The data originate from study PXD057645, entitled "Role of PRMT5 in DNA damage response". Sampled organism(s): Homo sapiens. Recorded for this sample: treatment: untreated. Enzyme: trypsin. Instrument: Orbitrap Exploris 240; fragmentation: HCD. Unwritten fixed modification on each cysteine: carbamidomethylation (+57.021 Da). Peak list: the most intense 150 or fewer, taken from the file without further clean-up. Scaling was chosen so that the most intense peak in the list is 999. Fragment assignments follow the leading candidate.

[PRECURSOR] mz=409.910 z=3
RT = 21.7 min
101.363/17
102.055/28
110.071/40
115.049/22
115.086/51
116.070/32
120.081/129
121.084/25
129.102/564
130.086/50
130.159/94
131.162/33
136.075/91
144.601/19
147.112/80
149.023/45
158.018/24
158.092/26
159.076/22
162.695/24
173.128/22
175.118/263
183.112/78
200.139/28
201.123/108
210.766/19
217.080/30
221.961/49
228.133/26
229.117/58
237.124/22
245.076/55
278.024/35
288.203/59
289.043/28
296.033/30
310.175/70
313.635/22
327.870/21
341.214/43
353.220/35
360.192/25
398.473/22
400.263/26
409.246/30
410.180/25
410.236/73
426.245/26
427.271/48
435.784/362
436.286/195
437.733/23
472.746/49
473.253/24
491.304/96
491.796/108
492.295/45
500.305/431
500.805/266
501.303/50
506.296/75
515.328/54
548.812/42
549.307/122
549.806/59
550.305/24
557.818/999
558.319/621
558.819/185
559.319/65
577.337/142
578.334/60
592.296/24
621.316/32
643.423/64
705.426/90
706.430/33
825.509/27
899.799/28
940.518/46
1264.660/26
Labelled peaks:
y1 +R 175.118
y2 +L 288.203
y4 +NL 515.328
y5 +K 643.423
y6^2+ +R 400.263
y7^2+ +A 435.784
y8^2+ +E 500.305
y9^2+ +D 557.818
b2 +LD 229.117
b8 940.518
y1-NH3 158.092
y7-NH3^2+ 427.271
y8-H2O^2+ 491.304
y8-NH3^2+ 491.796
y9-H2O^2+ 548.812
y9-NH3^2+ 549.307
a2 201.123
NL-CO internal 200.139
DE-CO internal 217.080
NL internal 228.133
DE internal 245.076
Imm-E 102.055
y7^2+ iso1 436.286
y8-NH3^2+ iso1 492.295
y8^2+ iso1 500.805
y8^2+ iso2 501.303
y9-NH3^2+ iso1 549.806
y9-NH3^2+ iso2 550.305
y9^2+ iso1 558.319
y9^2+ iso2 558.819
y9^2+ iso3 559.319
Possible sequences: {"LDEARKNLLR": "99%"}
Calculated mass: 1226.7095 Da; Bond coverage: 8 of 9; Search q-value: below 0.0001; Source protein: Phenylalanine--tRNA ligase alpha subunit (FARSA, Q9Y285); Protein positions: 316-325; Taxon: Homo sapiens; Residues the ladder does not order: N7-L8